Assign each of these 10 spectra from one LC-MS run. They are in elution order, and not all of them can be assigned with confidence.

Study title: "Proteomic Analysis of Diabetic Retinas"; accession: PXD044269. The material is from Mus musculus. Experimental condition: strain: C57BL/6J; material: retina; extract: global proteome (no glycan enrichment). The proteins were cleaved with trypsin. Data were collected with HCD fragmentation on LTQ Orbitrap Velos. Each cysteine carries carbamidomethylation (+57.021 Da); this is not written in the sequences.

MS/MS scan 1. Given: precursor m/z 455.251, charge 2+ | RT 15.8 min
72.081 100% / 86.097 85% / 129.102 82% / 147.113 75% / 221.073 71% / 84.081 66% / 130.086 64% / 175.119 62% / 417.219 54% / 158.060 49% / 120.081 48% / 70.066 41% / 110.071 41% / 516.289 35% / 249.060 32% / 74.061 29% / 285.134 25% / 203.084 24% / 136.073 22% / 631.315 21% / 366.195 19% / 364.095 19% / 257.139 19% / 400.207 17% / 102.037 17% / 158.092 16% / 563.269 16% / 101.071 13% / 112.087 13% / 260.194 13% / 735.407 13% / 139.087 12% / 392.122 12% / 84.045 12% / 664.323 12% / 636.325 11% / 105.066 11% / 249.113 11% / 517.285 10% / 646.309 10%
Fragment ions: y1 147.113; b3 400.207; b4 563.269; b5 664.323; y1-H2O 129.102; y1-NH3 130.086; b5-H2O 646.309; a5 636.325; imm V 72.081; imm T 74.061; imm K-NH3 84.081; imm R-NH3 112.087; imm Y 136.073
Call: RWGYTVK (0.95)
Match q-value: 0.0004; Order taken from the database: R1-G3

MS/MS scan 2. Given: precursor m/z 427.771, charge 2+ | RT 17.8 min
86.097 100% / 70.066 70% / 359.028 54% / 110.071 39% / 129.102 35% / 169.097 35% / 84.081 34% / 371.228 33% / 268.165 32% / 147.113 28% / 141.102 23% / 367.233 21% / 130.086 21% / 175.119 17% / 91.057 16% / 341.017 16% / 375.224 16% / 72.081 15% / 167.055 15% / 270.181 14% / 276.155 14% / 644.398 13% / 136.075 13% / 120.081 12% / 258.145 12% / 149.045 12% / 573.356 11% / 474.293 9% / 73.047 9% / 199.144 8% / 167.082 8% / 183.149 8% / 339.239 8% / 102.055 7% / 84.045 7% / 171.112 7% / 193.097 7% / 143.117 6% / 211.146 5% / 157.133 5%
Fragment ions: y1 147.113; y2 276.155; y3 375.224; y4 474.293; y5 573.356; y6 644.398; y7++ 371.228; b2 211.146; y1-H2O 129.102; y1-NH3 130.086; y2-H2O 258.145; a2 183.149; internal PA-CO 141.102; internal AV-CO 143.117; internal PA 169.097; internal AV 171.112; internal VV 199.144; internal PAV 268.165; internal AVV 270.181; internal PAVV 367.233; imm P 70.066; imm V 72.081; imm E-H2O 84.045; imm K-NH3 84.081; imm L/I 86.097; imm E 102.055
Call: IPAVVVEK (0.99)
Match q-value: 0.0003; Order taken from the database: none

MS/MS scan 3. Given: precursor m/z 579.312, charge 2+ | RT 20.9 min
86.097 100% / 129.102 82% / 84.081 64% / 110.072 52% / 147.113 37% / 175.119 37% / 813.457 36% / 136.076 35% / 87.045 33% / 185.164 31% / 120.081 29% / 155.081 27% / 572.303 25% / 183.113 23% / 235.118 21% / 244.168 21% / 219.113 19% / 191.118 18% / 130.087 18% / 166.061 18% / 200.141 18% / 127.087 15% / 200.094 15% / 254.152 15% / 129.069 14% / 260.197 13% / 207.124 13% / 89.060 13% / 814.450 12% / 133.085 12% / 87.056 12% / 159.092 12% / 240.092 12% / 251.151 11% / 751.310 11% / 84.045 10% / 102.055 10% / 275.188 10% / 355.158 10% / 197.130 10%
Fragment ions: y1 147.113; y2 244.168; y1-H2O 129.102; y1-NH3 130.087; a2 185.164; imm K-NH3 84.081; imm L/I 86.097; imm H 110.072; imm Y 136.076; imm W 159.092
Call: IVGWYHTGPK (0.60)

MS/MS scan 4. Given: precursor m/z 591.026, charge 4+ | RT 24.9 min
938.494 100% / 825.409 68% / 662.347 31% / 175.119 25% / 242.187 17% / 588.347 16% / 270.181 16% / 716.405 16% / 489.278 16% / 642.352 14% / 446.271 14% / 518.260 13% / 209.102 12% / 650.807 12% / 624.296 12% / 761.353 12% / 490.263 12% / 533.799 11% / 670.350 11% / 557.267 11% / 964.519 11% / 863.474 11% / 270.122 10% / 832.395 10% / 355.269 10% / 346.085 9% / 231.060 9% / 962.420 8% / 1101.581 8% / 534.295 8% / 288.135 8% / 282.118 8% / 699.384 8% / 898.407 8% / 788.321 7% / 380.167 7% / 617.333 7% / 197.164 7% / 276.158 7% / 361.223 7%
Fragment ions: y2 276.158; y5 624.296; y6 761.353; y7 832.395; y11++ 650.807; b4 518.260; b5 617.333; b8 962.420
Call: KM(ox)EIVDDDVPSFHAHGYQEK (0.90)
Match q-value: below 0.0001; Order taken from the database: K1-I4, P10-H13, G16-Q18, E19-K20

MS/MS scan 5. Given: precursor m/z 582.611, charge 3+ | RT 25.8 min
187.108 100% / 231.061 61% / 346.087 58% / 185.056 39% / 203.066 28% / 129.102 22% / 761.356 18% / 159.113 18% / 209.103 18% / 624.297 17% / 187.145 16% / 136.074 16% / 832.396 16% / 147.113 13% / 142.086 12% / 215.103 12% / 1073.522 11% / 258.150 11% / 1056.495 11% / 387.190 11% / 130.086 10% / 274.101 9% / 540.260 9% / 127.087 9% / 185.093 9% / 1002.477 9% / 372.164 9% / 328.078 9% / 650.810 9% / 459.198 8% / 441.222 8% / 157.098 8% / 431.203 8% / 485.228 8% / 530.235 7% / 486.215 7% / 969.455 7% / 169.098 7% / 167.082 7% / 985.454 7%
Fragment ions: y8 1002.477; y9 1073.522; b2 215.103; y8-NH3 985.454; y9-NH3 1056.495; a2 187.108; internal YHA 372.164; internal ASYH 459.198; imm Y 136.074
Call: DVASYHALLDREENN (0.60)

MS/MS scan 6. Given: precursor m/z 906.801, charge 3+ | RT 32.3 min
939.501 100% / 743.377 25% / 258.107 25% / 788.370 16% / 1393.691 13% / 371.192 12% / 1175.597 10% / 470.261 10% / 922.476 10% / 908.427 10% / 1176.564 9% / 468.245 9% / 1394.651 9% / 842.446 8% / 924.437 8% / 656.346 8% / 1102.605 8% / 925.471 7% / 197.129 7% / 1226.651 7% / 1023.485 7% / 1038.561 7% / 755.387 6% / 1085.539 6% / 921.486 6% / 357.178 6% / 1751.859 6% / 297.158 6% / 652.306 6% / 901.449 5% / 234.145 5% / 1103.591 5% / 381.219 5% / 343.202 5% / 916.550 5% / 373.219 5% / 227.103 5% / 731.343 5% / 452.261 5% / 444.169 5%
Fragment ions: y6 656.346; y7 743.377; y8 842.446; y9 939.501; y10 1038.561; y12 1226.651; b3 258.107; b4 371.192; b5 470.261; y9-H2O 921.486; y9-NH3 922.476; internal VP 197.129
Call: GAEIVADTFRDFAVSTVPVSGSSHLR (0.90)
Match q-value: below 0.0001; Order taken from the database: G1-E3, A6-V14, S15-T16, G21-R26

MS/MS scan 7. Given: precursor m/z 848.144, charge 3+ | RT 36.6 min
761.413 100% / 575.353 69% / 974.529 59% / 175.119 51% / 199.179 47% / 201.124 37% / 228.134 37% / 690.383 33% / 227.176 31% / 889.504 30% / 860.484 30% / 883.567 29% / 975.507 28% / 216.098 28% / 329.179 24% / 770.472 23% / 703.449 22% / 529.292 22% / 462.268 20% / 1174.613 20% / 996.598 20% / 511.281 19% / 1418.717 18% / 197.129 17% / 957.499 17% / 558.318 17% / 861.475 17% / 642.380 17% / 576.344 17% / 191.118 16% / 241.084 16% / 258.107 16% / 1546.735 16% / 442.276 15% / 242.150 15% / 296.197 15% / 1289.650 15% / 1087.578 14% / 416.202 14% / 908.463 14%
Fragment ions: y1 175.119; y4 462.268; y5 575.353; y6 690.383; y7 761.413; y8 860.484; y9 974.529; y12 1289.650; y13 1418.717; b7 770.472; b8 883.567; b8++ 442.276; y5-NH3 558.318; y9-NH3 957.499; internal II-CO 199.179; internal IS 201.124; internal SQ 216.098; internal II 227.176; internal LN 228.134; internal QL 242.150; internal QE 258.107
Call: KIISLSQLLQEDSLNVADLSSLR (0.99)
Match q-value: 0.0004; Order taken from the database: K1-Q7, L9-Q10, D12-L14, S20-L22

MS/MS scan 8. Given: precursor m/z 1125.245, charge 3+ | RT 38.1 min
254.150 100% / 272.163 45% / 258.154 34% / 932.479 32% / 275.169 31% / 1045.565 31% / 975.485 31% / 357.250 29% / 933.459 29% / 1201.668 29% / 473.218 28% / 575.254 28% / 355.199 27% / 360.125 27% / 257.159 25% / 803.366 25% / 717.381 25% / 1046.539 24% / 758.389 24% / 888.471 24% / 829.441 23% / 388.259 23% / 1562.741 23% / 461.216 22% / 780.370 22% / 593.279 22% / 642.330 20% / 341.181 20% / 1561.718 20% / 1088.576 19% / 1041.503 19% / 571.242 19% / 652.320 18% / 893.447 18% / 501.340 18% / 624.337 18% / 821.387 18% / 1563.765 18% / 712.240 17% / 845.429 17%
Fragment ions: y2 275.169; y3 388.259; y4 501.340; y8 888.471; y10 1088.576; b3 272.163; y2-H2O 257.159; b3-H2O 254.150
Call: LTGLTSSIPDM(ox)ILGHLFSQEELSGNSELIQK (0.60)

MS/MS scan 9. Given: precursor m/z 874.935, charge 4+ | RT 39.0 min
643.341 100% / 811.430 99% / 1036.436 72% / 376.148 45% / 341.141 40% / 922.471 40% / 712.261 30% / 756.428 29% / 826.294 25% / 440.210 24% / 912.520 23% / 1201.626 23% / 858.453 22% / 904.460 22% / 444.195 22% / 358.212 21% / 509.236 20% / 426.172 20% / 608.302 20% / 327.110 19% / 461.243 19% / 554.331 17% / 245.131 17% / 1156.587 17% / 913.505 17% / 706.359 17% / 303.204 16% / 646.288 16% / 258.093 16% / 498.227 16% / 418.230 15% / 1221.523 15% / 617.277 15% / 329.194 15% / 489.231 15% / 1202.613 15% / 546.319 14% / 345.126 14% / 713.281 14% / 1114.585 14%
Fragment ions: y3 303.204; y4 418.230; y6 643.341; y8 811.430; y9-NH3 922.471; y9-H2O++ 461.243; b6-H2O 646.288; internal PFL 358.212; internal PDY 376.148; internal PDYL 489.231; internal TYPF 509.236; internal PAPQDV 608.302
Call: LGDNTYPFLLTFPDYLPCSVMLQPAPQDVGK (0.60)

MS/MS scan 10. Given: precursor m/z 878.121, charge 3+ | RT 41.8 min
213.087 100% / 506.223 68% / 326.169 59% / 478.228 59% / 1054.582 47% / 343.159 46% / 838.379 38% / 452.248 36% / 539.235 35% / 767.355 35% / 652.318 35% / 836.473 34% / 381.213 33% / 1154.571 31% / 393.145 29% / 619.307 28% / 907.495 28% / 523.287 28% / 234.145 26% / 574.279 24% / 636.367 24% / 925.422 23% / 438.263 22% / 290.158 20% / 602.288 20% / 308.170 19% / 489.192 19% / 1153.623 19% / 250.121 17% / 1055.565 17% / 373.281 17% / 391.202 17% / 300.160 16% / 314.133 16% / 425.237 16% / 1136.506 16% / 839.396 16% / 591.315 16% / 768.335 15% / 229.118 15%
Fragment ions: y2 234.145; y3 381.213; y4 452.248; y5 523.287; y6 636.367; y8 836.473; y10 1054.582; b3 308.170; b5 539.235; b6 652.318; b7 767.355; b8 838.379; b9 925.422; y22-NH3++ 1154.571; b3-H2O 290.158; b11-H2O 1136.506; internal PD 213.087; internal ID 229.118; internal TPD 314.133; internal PDI 326.169; internal PDIV 425.237
Call: GIHCAIDASQTPDIVFASILAAFSK (0.99)
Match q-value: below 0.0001; Order taken from the database: G1-H3, C4-A5, Q10-V15, F16-A17, S18-I19, S24-K25